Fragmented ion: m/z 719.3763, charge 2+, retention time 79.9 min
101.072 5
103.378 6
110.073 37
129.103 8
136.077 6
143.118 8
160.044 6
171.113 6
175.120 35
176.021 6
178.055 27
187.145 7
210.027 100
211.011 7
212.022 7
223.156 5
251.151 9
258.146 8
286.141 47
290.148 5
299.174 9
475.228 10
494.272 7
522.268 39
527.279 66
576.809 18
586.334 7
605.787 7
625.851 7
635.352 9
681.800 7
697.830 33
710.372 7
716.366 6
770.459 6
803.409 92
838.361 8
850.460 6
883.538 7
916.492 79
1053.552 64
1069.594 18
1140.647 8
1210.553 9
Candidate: DGLVHISQLANDR [very high, 99%]
Formula: C60H100N20O21
Mass error: +0.6 ppm
Observed mass: 1436.738 Da
Order not shown by the fragments: D1-L3, A10-N11
Peak labels:
101.072 5 Imm-Q
103.378 6 unknown
110.073 37 Imm-H
129.103 8 unknown
136.077 6 unknown
143.118 8 GL-CO internal
160.044 6 unknown
171.113 6 GL internal
175.120 35 y1
176.021 6 unknown
178.055 27 unknown
187.145 7 unknown
210.027 100 unknown
211.011 7 unknown
212.022 7 unknown
223.156 5 HI-CO internal
251.151 9 HI internal
258.146 8 a3
286.141 47 b3
290.148 5 y2
299.174 9 LAN internal
475.228 10 y4
494.272 7 a5
522.268 39 b5
527.279 66 y9++
576.809 18 y10++
586.334 7 unknown
605.787 7 unknown
625.851 7 unknown
635.352 9 b6
681.800 7 unknown
697.830 33 unknown
710.372 7 precursor-H2O++
716.366 6 y6
770.459 6 unknown
803.409 92 y7
838.361 8 unknown
850.460 6 b8
883.538 7 unknown
916.492 79 y8
1053.552 64 y9
1069.594 18 unknown
1140.647 8 unknown
1210.553 9 unknown

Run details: The digest was prepared with trypsin. The spectra were recorded on Q Exactive.